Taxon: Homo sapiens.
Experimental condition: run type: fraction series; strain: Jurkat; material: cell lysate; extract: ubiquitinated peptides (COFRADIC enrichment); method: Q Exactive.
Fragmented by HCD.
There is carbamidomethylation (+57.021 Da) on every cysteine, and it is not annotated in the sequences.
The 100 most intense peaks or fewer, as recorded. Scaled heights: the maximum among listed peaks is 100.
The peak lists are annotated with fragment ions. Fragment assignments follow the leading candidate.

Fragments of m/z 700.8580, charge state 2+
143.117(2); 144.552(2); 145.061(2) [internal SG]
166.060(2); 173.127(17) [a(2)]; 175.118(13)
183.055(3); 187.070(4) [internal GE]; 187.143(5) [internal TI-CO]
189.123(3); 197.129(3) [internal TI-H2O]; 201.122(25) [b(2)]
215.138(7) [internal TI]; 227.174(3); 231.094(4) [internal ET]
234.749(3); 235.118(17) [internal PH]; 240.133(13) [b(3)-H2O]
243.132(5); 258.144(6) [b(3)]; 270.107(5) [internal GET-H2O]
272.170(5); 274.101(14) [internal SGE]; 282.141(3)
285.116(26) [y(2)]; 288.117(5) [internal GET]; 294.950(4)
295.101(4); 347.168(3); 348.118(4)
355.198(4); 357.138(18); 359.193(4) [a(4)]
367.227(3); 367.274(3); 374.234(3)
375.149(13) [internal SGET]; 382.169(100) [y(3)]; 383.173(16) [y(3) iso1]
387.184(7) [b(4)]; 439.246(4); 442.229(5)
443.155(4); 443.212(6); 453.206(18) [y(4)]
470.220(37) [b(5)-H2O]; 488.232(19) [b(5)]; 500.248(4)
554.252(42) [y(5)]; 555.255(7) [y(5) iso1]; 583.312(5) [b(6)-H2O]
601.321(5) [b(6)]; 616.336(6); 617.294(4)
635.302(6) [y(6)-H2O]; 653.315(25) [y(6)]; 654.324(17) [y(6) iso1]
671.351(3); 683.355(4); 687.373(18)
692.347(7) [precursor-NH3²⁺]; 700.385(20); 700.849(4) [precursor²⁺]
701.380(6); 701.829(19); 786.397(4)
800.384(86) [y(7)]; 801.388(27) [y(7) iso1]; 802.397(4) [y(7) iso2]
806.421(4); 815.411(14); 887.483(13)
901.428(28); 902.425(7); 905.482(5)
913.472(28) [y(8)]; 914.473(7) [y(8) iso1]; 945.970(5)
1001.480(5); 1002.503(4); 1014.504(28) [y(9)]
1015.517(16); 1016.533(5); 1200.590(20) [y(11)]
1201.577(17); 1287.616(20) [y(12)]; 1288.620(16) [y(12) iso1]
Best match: ISGETIFVTAPHE (0.99)
Modified residues: none; Chemical formula: C63H97N15O21; Share of listed intensity explained: 69%; Bonds covered: 11 of 12; Source protein: Clathrin heavy chain 1 (CLTC, Q00610); Location: 298-310; Organism: Homo sapiens